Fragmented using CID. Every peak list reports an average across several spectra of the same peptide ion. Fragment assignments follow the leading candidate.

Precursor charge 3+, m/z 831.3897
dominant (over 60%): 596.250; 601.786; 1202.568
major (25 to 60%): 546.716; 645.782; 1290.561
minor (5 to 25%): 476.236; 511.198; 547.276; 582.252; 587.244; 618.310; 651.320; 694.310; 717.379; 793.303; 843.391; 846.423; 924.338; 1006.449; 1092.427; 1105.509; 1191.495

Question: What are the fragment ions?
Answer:
476.236	y5
547.276	y6 +A
618.310	y7 +A
717.379	y8 +V
846.423	y9 +E
1006.449	y10 +C[Carbamidomethyl]
1105.509	y11 +V
1202.568	y12 +P
601.786	y12^2+
651.320	y13^2+ +V
793.303	b8
924.338	b9 +M
511.198	b10^2+ +P
1092.427	b11 +A
546.716	b11^2+
1191.495	b12 +V
596.250	b12^2+
1290.561	b13 +V
645.782	b13^2+
694.310	b14^2+ +P
587.244	b12-H2O^2+

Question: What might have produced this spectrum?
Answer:
#1 EAPHDGADMPAVVPVC[Carbamidomethyl]EVAAGGSQK, probability 0.99

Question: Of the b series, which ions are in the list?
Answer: b8, b9, b10, b11, b12, b13 and b14.